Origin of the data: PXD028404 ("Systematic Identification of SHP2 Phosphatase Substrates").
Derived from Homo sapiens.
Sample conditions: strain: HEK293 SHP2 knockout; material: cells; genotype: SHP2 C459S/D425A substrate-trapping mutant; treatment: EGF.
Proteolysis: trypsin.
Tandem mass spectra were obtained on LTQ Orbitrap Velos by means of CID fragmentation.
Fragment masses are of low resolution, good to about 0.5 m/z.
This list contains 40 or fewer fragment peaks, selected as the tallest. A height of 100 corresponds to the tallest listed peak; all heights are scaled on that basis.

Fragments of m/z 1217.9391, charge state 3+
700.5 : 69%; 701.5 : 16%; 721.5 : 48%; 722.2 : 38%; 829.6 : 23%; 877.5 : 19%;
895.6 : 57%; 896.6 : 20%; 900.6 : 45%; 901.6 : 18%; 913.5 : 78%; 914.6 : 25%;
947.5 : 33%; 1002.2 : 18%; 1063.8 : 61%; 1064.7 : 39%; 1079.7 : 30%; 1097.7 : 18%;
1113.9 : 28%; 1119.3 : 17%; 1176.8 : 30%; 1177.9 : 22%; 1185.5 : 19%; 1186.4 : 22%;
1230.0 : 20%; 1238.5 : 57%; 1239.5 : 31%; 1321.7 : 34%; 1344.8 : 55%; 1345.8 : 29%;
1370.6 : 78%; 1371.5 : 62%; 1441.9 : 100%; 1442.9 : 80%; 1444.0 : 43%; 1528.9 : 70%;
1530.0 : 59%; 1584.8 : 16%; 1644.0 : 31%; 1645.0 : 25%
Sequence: EGEVAEGKLPSPPGPQELLDS(ph)PPALYAEPLDSLR
Match probability: 55%
Competing matches: EGEVAEGKLPS(ph)PPGPQELLDSPPALYAEPLDSLR - 35%
The doubt is over which residue is modified.
From protein: Docking protein 1 (DOK1, Q99704)
Residues: 271-304
Protein's organism: Homo sapiens
Neutral mass: 3650.795 Da
Ions assigned for the leading candidate: 700.5 [y6], 829.6 [y7], 900.6 [y8], 1063.8 [y9], 1176.8 [y10], 1344.8 [y12], 1441.9 [y13], 721.5 [y13^2], 1321.7 [y24^2], 1370.6 [y25^2], 913.5 [b9], 1097.7 [b11], 1238.5 [b24^2], 895.6 [b9-18], 1079.7 [b11-18], 1230.0 [y22^2 or b24-18^2], 1185.5 [precursor-98^3], 701.5 [y6 isotope], 901.6 [y8 isotope], 914.6 [b9 isotope], 1064.7 [y9 isotope], 1177.9 [y10 isotope], 1345.8 [y12 isotope], 1442.9 [y13 isotope]